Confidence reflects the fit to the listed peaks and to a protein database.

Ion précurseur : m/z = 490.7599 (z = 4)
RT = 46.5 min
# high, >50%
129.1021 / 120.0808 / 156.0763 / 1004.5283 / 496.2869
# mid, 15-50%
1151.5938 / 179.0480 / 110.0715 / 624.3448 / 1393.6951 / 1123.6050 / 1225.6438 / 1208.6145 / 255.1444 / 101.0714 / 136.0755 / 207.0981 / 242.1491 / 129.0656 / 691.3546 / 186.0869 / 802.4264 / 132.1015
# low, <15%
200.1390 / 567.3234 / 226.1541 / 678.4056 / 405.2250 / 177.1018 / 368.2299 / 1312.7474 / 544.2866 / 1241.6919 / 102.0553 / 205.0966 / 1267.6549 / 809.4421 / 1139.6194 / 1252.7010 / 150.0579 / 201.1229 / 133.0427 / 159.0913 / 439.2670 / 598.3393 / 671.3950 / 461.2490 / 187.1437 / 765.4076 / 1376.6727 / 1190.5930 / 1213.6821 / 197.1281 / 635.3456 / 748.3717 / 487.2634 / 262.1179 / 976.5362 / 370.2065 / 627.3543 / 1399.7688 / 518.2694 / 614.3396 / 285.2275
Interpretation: AKNFGPKGFGFGQGAGALVH - 99%
Mods: none
Formula: C91H134N26O23
Calculated mass: 1959.0115 Da
Mass error: -0.5 ppm
Explained intensity: 59%
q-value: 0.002
Species: Mus musculus
Precursor neutral mass: 1959.010 Da
Assignments: 101.0714 -> imm. Q | 110.0715 -> imm. H | 120.0808 -> imm. F | 129.0656 -> int GA | 156.0763 -> y1 | 177.1018 -> int FG-CO | 186.0869 -> int GQ | 200.1390 -> b2 | 205.0966 -> int FG | 226.1541 -> int PK | 242.1491 -> int GAL | 255.1444 -> y2 | 262.1179 -> int NF | 368.2299 -> y3 | 439.2670 -> y4 | 461.2490 -> b4 | 487.2634 -> int PKGFG | 496.2869 -> y5 | 518.2694 -> b5 | 567.3234 -> y6 | 624.3448 -> y7 | 976.5362 -> a10 | 1004.5283 -> b10 | 1123.6050 -> a11 | 1151.5938 -> b11 | 1208.6145 -> b12 | 1376.6727 -> b14-NH3 | 1393.6951 -> b14

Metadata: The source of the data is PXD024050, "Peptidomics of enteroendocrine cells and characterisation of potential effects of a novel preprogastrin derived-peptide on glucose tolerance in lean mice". Source species: Mus musculus. No protease digestion was performed before the peptides were measured. The spectra were recorded on Q Exactive.